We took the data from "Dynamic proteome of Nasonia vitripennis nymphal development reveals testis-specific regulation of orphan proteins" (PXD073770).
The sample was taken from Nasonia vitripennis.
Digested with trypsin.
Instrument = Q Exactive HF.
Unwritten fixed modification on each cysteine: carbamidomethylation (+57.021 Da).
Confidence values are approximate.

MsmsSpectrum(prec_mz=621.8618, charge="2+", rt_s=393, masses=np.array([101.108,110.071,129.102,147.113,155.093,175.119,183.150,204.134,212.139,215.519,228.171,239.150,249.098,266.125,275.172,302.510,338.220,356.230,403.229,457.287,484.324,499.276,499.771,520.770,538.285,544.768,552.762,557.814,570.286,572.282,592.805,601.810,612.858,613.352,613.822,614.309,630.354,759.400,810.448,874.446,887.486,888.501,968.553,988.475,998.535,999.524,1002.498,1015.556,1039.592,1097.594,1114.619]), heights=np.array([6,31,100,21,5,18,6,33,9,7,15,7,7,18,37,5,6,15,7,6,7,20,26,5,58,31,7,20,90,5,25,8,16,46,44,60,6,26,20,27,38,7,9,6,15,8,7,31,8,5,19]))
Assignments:
147.113: y1
204.134: y2
275.172: y3
403.229: y4
630.354: y6
759.400: y7
887.486: y8
1015.556: y9
1114.619: y10
557.814: y10++
228.171: b2
356.230: b3
484.324: b4
968.553: b8
1039.592: b9
129.102: y1-H2O
998.535: y9-NH3
499.276: y9-H2O++
499.771: y9-NH3++
1097.594: y10-NH3
338.220: b3-H2O
101.108: a1
612.858: precursor-H2O++
613.352: precursor-NH3++
Candidate: KVQKENIQAGK
ID confidence: 0.99
PTMs: none
Monoisotopic mass: 1241.7092 Da
Intensity explained: 50%
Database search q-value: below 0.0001
Protein: T-complex protein 1 subunit gamma (A0A7M6UMW5)
Taxon: Nasonia vitripennis
Order taken from the database: N6-I7